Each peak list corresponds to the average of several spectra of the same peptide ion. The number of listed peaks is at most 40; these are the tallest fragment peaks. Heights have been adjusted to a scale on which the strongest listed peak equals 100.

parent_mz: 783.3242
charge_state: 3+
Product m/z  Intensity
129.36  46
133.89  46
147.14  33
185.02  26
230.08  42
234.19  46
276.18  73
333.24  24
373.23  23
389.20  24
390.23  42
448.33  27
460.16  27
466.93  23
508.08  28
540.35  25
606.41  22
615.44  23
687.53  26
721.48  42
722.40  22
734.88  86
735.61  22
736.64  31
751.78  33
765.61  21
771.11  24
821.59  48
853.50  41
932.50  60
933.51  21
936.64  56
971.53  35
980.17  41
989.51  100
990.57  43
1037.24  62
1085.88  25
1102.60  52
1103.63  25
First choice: C[+57.0215]DNSTETGDHELGPNGTDDVSK
Est. probability: 99%
Modifications: carbamidomethylation on C1
Calculated monoisotopic mass: 2346.9506 Da
Matched intensity: 60%
Backbone bonds with an ion: 13 of 21
Explained peaks:
147.14: y1
234.19: y2
276.18: b2
333.24: y3
373.23: b3-NH3
390.23: b3
448.33: y4
460.16: b4-NH3
466.93: y9++
721.48: y7
722.40: y7 iso1
771.11: y15++
821.59: y16++
932.50: y9
933.51: y9 iso1
936.64: y18++
980.17: y19++
989.51: y10
990.57: y10 iso1
1037.24: y20++
1102.60: y11
1103.63: y11 iso1

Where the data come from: The sample material stems from Zea mays. The technique used to fragment the peptides was HCD. Fragment tolerance: 0.5 m/z.